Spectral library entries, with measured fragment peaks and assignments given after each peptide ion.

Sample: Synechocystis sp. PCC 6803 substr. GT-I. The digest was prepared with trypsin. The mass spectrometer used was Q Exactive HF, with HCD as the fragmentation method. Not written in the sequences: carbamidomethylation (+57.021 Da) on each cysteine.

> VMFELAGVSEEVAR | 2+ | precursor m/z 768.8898
- 120.081 19 (immonium F)
- 136.076 9
- 155.118 17
- 175.119 11 (y_1+)
- 201.124 3
- 203.122 37 (a_2+)
- 211.009 6
- 231.116 33 (b_2+)
- 246.156 5 (y_2+)
- 249.124 9 (FE-CO internal)
- 251.121 6 (MF-CO internal)
- 277.119 30 (FE internal)
- 279.116 7 (MF internal)
- 333.162 3
- 342.203 3
- 345.224 5 (y_3+)
- 378.185 11 (b_3+)
- 390.202 16 (FEL internal)
- 408.159 14 (MFE internal)
- 424.220 6
- 461.240 4 (FELA internal)
- 474.267 7 (y_4+)
- 479.230 4 (a_4+)
- 488.218 20
- 507.228 12 (b_4+)
- 521.243 9 (MFEL internal)
- 575.290 3
- 592.279 3
- 603.312 7 (y_5+)
- 649.288 3
- 690.342 44 (y_6+)
- 789.410 16 (y_7+)
- 846.432 100 (y_8+)
- 917.469 92 (y_9+)
- 933.000 5
- 1030.553 42 (y_10+)
- 1114.524 4
- 1141.584 3 (y_11-H2O+)
- 1159.596 26 (y_11+)
- 1306.667 28 (y_12+)
ID confidence: firm, 99%